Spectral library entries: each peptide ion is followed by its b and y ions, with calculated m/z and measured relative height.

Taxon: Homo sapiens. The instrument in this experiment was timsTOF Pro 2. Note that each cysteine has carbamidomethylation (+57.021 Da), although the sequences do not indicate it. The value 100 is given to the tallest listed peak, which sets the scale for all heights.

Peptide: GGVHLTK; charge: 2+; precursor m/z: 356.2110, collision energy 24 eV
- 498.303 <100> <y4>
- 464.262 <73> <b5>
- 351.178 <66> <b4>
- 361.245 <46> <y3>
- 248.160 <44> <y2>
- 597.372 <30> <y5>
- 565.309 <27> <b6>
- 654.393 <17> <y6>

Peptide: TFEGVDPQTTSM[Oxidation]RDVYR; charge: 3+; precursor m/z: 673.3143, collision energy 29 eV
- 885.410 <100> <y15 2+>
- 742.844 <63> <y12 2+>
- 820.888 <45> <y14 2+>
- 685.330 <36> <y11 2+>
- 249.123 <30> <b2>
- 534.256 <21> <b5>
- 378.166 <18> <b3>
- 792.378 <18> <y13 2+>
- 435.187 <16> <b4>
- 649.283 <13> <b6>
- 572.774 <12> <y9 2+>
- 746.336 <7> <b7>
- 958.944 <6> <y16 2+>
- 437.251 <5> <y3>
- 552.278 <4> <y4>

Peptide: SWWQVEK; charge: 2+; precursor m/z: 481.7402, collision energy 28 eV
- 689.362 <100> <y5>
- 375.224 <26> <y3>
- 276.155 <17> <y2>
- 274.119 <16> <b2>
- 503.282 <12> <y4>
- 588.257 <12> <b4>
- 875.441 <7> <y6>
- 460.198 <3> <b3>

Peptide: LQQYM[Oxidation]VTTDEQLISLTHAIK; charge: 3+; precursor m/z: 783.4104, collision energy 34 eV
- 1054.041 <100> <y18 2+>
- 242.150 <72> <b2>
- 1101.559 <65> <b19 2+>
- 385.232 <62> <y7 2+>
- 785.428 <53> <y14 2+>
- 1045.017 <45> <b18 2+>
- 981.471 <43> <b8>
- 990.011 <34> <y17 2+>
- 370.208 <29> <b3>
- 682.425 <7> <y6>

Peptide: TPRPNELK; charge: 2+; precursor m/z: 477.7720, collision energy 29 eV
- 695.347 <100> <b6>
- 260.197 <92> <y2>
- 566.305 <82> <b5>
- 355.209 <73> <b3>
- 853.489 <55> <y7>
- 808.431 <54> <b7>
- 600.335 <17> <y5>